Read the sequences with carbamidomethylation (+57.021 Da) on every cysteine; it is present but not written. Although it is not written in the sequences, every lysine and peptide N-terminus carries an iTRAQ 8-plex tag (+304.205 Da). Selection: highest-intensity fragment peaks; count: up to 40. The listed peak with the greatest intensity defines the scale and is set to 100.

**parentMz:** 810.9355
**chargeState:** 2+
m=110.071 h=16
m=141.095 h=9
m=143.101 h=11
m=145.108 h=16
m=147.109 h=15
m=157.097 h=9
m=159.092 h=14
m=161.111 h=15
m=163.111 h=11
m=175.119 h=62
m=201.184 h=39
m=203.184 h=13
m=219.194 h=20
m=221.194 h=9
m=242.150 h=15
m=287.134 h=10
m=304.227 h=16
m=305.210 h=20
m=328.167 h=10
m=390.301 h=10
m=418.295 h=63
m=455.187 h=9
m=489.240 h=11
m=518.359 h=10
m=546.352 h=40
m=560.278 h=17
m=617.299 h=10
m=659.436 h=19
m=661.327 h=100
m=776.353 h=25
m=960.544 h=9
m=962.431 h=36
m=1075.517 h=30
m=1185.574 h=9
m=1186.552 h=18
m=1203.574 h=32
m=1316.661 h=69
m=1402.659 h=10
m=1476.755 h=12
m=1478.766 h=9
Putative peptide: LQIWDTAGQER
Confidence: 60%
Other candidates: LQLWDTAGQER (35%)
The I/L forms fit the peaks equally well.
Neutral mass: 1619.856 Da
Labelled peaks (top candidate): {"661.327": "y6", "418.295": "b1", "175.119": "y1", "546.352": "b2", "962.431": "y8", "1203.574": "y10", "1075.517": "y9", "776.353": "y7", "305.210": "cleaved tag", "659.436": "b3", "1186.552": "y10-NH3", "560.278": "y5", "242.150": "QI internal", "159.092": "Imm-W", "489.240": "y4", "518.359": "a2", "390.301": "a1", "287.134": "y2-NH3", "960.544": "b5", "1185.574": "y10-H2O"}

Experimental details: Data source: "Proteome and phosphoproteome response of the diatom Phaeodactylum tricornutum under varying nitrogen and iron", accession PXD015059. Sample from Phaeodactylum tricornutum. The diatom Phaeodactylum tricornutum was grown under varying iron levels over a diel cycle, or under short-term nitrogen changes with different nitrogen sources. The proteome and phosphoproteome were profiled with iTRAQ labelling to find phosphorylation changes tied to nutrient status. Recorded for this sample: material: cells. Digestion was done with trypsin. The instrument in this experiment was LTQ Orbitrap Velos.